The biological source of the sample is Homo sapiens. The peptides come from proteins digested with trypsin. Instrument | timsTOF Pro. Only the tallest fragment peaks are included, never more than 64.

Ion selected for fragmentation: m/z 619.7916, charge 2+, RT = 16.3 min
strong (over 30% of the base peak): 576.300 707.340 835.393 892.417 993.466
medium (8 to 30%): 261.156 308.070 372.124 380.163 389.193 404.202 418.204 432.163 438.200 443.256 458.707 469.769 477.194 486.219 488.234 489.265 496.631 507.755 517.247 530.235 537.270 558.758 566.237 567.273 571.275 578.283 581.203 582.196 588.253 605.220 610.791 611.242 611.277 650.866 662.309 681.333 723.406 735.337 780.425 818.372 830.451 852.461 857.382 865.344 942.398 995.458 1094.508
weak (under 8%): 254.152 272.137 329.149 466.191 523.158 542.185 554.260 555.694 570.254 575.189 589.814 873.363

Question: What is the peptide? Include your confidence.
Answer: SGTTGQMSDLNK (confidence 99%)

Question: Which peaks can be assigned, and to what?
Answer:
261.156 → y2
329.149 → b4-H2O
418.204 → y7(2+)
438.200 → y8-NH3(2+)
488.234 → y9-H2O(2+)
489.265 → y4
567.273 → y11-H2O(2+)
576.300 → y5
610.791 → precursor-H2O(2+)
611.277 → precursor-NH3(2+)
707.340 → y6
818.372 → y7-NH3
835.393 → y7
865.344 → b9
892.417 → y8
993.466 → y9
1094.508 → y10